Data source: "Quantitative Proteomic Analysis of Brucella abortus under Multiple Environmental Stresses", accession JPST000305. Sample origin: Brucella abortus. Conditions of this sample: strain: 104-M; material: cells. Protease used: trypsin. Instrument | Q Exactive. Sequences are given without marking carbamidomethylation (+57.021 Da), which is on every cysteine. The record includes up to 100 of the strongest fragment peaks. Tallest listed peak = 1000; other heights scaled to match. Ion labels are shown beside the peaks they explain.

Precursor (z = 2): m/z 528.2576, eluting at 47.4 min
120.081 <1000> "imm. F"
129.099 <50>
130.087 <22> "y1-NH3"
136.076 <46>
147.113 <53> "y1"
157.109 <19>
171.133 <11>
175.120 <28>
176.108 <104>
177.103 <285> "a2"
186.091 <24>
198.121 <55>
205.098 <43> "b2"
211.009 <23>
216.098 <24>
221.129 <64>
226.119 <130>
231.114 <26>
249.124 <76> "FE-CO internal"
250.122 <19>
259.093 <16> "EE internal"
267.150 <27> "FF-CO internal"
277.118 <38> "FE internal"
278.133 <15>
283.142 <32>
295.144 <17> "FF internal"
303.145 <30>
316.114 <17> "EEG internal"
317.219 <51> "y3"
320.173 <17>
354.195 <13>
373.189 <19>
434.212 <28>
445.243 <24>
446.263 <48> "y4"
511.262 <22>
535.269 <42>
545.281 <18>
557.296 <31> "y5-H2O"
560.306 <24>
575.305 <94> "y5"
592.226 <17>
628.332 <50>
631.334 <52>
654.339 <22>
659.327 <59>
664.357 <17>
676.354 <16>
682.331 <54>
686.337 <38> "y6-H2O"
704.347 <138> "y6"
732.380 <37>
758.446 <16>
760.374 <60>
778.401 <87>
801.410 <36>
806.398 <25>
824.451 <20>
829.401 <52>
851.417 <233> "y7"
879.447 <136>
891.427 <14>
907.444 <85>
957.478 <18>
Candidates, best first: {"GFFEEEGIK": "confident, 99%"}
Chemical formula: C49H70N10O16 | Calculated mass: 1054.4971 Da | Matched intensity: 56% | Backbone bonds with an ion: 6 of 8 | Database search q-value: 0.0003 | Species: Brucella abortus | Measured neutral mass: 1054.501 Da
Likely co-fragmented peptide: KLDAEAPVVVDLANK (3+), giving y5 560.306, b6 628.332, y7 758.446, b8 824.451